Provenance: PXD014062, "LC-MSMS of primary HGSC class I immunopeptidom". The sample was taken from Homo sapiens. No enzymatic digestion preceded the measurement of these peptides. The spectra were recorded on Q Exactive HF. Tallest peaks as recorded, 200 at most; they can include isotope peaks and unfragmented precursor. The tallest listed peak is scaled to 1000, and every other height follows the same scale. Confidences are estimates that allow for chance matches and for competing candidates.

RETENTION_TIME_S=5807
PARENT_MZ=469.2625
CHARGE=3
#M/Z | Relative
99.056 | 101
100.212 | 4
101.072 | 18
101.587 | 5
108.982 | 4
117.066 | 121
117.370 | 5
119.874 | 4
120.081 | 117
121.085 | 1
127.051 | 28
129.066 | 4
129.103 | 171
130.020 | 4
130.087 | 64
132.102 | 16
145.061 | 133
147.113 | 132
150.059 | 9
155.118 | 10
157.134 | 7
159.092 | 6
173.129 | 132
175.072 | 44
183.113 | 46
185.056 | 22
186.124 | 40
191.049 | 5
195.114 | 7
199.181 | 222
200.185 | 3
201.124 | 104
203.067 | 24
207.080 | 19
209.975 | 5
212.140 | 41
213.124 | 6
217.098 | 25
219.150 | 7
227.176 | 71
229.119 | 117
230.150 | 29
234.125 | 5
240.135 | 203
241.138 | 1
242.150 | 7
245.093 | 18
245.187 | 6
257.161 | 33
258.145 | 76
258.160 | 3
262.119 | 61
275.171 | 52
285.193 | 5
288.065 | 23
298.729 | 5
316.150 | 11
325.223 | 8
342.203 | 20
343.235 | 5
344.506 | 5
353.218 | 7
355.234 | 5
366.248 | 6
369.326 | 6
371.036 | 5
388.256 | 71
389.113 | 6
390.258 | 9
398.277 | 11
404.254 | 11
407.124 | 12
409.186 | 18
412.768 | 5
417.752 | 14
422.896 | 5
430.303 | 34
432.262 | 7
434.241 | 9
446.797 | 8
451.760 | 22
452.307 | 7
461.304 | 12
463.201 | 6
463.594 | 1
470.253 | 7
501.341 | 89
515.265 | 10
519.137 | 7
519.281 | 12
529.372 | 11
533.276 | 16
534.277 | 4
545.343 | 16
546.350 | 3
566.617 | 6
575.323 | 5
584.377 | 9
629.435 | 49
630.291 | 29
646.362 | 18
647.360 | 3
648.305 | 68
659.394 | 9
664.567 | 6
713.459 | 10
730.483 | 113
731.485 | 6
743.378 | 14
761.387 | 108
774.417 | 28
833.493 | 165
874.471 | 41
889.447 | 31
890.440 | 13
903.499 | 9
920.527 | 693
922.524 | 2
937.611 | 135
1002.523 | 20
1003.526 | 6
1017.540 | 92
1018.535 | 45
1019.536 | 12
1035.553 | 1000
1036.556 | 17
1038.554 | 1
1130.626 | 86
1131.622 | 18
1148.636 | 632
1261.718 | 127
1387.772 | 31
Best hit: GSLLDSCTKLLQK (firm, 99%)
Modifications: none | Calculated mass: 1404.7647 Da | Precursor mass error: +0.7 ppm | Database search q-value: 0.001 | Source protein: T-complex protein 1 subunit delta (CCT4, P50991) | Taxon: Homo sapiens | Measured neutral mass: 1404.766 Da | Residues whose order the peaks leave open: G1-S2
Peak identities: 1035.553 y9 | 920.527 y8 | 1148.636 y10 | 199.181 internal LL-CO | 240.135 b3-H2O | 129.103 y1-H2O | 833.493 y7 | 145.061 b2 | 147.113 y1 | 173.129 internal SL-CO | 1261.718 y11 | 117.066 a2 | 229.119 internal LD | 730.483 y6 | 201.124 internal SL | 1017.540 y9-H2O | 501.341 y4 | 1130.626 y10-H2O | 258.145 b3 | 388.256 y3 | 227.176 internal LL | 130.087 y1-NH3 | 275.171 y2 | 629.435 y5 | 183.113 internal SL-H2O | 1018.535 y9-H2O isotope | 175.072 internal DS-CO | 257.161 y2-H2O | 230.150 a3 | 127.051 b2-H2O | 203.067 internal DS | 185.056 internal DS-H2O | 451.760 y8-H2O^2+ | 342.203 internal LLD | 101.072 immonium Q | 1131.622 y10-H2O isotope | 1036.556 y9 isotope | 407.124 internal DSCT | 1019.536 y9-H2O 2nd isotope | 316.150 internal LDS | 713.459 y6-NH3 | 903.499 y8-NH3 | 325.223 internal TKL-H2O | 242.150 internal LQ | 353.218 b4-H2O | 731.485 y6 isotope | 343.235 internal TKL | 355.234 internal LLQ | 191.049 internal SC | 200.185 internal LL-CO isotope | 241.138 b3-H2O isotope